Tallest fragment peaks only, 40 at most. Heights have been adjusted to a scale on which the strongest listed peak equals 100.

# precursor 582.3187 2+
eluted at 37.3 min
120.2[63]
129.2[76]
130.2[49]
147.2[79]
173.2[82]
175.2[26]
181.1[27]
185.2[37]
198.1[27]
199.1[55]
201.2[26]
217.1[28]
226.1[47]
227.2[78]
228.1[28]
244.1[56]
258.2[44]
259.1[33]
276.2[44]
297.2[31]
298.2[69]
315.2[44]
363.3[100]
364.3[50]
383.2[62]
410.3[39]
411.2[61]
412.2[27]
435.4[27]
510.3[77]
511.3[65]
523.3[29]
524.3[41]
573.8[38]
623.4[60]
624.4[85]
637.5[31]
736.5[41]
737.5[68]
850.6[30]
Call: QDALLLFSEK
Conf.: 0.99
Not ruled out: nothing close
Modifications: none | Elemental formula: C53H86N12O17 | Mass error: -0.5 ppm | Share of listed intensity explained: 43% | Cleavages seen: 8 of 9 | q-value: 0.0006 | From protein: Heat shock protein 60A (409384, A0A7M7R753) | Position in protein: 235-244 | Specificity: one end was not made by the enzyme
Labelled peaks: 363.3 (y3), 147.2 (y1), 510.3 (y4), 129.2 (y1-H2O), 120.2 (F immonium), 411.2 (b4-NH3), 623.4 (y5), 244.1 (b2), 226.1 (b2-H2O), 315.2 (b3), 276.2 (y2), 736.5 (y6), 410.3 (b4-H2O), 297.2 (b3-H2O), 523.3 (b5-H2O)

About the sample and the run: The sample originates from Apis mellifera. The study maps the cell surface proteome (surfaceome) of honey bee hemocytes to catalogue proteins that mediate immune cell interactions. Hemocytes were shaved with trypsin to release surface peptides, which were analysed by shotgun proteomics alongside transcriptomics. Recorded for this sample: material: hemocytes; extract: cell-surface tryptic shaving peptides. The digestion used trypsin. Mass spectrometer Orbitrap Exploris 240, fragmentation HCD. Fragment tolerance: 0.5 m/z.